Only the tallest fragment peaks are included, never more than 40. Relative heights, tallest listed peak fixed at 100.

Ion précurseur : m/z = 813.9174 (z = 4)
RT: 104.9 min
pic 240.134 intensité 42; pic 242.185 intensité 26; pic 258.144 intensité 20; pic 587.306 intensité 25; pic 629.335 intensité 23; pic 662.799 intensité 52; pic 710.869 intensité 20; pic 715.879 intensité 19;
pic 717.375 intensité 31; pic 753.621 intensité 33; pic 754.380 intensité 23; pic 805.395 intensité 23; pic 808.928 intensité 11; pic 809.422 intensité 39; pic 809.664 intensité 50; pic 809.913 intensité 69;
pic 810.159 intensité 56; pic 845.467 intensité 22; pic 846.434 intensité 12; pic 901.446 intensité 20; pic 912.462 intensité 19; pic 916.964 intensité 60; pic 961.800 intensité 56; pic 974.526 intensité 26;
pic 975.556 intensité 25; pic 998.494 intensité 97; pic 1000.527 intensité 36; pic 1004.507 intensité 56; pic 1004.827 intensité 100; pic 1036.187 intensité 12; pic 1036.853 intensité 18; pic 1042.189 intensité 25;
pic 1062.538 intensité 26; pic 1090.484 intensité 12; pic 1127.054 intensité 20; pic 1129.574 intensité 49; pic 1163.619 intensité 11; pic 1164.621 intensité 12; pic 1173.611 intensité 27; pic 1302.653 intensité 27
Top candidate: KLKGTEDEVEKYSESVKEAQEKLEQAEK
Certainty: confident
Precursor mass error: -0.1 ppm
Intensity explained: 71%
Cleavages seen: 18 of 27
Source protein: Tropomyosin beta chain (TPM2, P07951)
Residues: 49-76
Taxon: Homo sapiens
Order taken from the database: G4-D7, S15-V16, A19-Q20, L23-E27
Ion assignments: y_6 (717.375); y_7 (845.467); y_8 (974.526); y_10 (1173.611); y_10^2 (587.306); y_11 (1302.653); y_12^2 (715.879); y_14^2 (808.928); y_16^2 (916.964); y_17^2 (998.494); y_18^2 (1062.538); y_19^2 (1127.054); y_25^3 (961.800); y_26^3 (1004.507); y_26^4 (753.621); y_27^3 (1042.189); b_2 (242.185); b_7^3 (258.144); b_8 (901.446); b_9 (1000.527); b_10 (1129.574); b_11^2 (629.335); b_12^2 (710.869); b_13^2 (754.380); b_27^3 (1036.187); b_14-H2O^2 (809.913); p-H2O^4 (809.422); p-NH3^4 (809.664)

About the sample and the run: The sample was prepared from Homo sapiens. Experimental condition: material: saphenous vein tissue; clinical group: varicose vein; extract: 4 M guanidine hydrochloride extract. The proteins had been digested by trypsin. MS2 fragmentation method: HCD.